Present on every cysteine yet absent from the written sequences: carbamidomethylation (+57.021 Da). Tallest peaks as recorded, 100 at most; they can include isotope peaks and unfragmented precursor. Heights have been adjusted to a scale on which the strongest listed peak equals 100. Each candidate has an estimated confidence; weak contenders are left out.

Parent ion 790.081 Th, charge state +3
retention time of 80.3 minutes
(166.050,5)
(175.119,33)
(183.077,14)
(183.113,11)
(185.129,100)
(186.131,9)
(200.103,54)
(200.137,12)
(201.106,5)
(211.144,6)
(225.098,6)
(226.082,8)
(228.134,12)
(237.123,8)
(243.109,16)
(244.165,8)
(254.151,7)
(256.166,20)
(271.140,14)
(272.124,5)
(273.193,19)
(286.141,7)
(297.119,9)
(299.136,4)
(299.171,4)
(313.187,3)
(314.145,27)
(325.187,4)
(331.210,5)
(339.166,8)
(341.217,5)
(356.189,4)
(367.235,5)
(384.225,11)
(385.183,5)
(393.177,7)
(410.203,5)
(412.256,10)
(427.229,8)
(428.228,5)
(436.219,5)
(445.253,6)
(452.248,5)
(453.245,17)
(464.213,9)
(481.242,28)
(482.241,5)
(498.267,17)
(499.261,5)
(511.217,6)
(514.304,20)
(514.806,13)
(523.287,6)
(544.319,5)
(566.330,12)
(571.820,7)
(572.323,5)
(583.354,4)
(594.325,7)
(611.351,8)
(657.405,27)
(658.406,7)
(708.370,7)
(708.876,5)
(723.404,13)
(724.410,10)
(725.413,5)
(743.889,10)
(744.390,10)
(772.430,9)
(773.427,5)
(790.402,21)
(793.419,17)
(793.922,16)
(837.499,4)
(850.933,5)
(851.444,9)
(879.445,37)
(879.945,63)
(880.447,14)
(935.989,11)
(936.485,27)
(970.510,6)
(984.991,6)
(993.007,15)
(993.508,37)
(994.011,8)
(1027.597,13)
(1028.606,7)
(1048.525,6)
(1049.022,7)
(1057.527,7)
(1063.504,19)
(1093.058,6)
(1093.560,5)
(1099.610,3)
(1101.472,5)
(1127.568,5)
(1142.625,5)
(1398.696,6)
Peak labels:
ion	m/z
y_1	175.119
b_2	185.129
b_2+i	186.131
int AQ	200.103
int AQ+i	201.106
int NL	228.134
int QN	243.109
b_3	256.166
int AAQ	271.140
int GDV	272.124
int LGD	286.141
int AQN	314.145
y_3	331.210
b_4	384.225
int AAQN	385.183
int AQNL	427.229
y_4	445.253
b_5-17	481.242
b_5-17+i	482.241
b_5	498.267
y_9^2	514.304
y_9^2+i	514.806
y_5	544.319
y_10^2	571.820
y_10^2+i	572.323
a_6	583.354
b_6-17	594.325
b_6	611.351
y_6	657.405
y_6+i	658.406
y_13^2	708.370
y_13^2+i	708.876
y_14^2	743.889
y_14^2+i	744.390
y_7	772.430
y_7+i	773.427
y_15^2	793.419
y_15^2+i	793.922
y_16^2	850.933
y_17^2	879.445
y_17^2+i	879.945
y_17^2+2i	880.447
y_18^2	935.989
b_10-17	936.485
y_19^2	993.007
y_9	1027.597
y_9+i	1028.606
y_20-17^2	1048.525
y_20-17^2+i	1049.022
y_10	1142.625
y_13-17	1398.696
Top candidate: LAAQNLGDVASADDVRDLVNGVR (confidence 99%)
Elemental formula: C98H166N32O36; Calculated mass: 2367.2142 Da; Intensity explained: 66%; Bond coverage: 17 of 22; Protein match: Alanine--tRNA ligase (alaS, A0AAD3X4U3); Location: 781-803; Residues whose order the peaks leave open: L1-A2, S11-D13, V15-R16, G21-V22

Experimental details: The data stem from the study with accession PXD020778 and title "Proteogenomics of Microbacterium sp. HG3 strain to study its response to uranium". Sample source (organism): Microbacterium sp. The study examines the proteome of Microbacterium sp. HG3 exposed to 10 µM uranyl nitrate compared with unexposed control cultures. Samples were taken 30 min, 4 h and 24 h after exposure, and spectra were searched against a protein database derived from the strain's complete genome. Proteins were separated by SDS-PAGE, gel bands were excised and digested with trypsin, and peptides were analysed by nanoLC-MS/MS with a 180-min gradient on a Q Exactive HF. The sample: strain: HG3. The proteins had been digested by trypsin. Instrument | Q Exactive HF.